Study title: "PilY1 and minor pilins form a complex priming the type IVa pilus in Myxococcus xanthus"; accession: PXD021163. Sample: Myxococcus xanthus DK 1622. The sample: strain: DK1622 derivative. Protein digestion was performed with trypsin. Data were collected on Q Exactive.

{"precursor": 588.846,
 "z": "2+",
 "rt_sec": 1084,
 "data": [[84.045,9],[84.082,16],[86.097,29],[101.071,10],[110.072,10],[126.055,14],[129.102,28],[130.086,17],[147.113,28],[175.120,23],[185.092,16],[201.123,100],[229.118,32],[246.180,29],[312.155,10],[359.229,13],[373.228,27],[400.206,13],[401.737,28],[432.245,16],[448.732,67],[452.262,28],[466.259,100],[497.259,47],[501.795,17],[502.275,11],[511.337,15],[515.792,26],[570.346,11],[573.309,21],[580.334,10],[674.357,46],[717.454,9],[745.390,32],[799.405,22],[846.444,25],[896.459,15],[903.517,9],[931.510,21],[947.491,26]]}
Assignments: 466.259 is b9 2+ | 86.097 is imm. L/I | 246.180 is y2 | 129.102 is y1-H2O | 401.737 is b8 2+ | 147.113 is y1 | 373.228 is b7 2+ | 515.792 is b10 2+ | 931.510 is b9 | 501.795 is y10-H2O 2+ | 130.086 is y1-NH3 | 432.245 is y4 | 84.082 is imm. K-NH3 | 511.337 is b5 | 580.334 is prec-NH3 2+ | 110.072 is imm. H | 84.045 is imm. E-H2O | 903.517 is a9
What it could be:
- RLALGPHGEVK | high
Chemical formula: C52H89N17O14 | Matched intensity: 42% | Backbone bonds with an ion: 5 of 10 | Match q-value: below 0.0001 | Organism: Myxococcus xanthus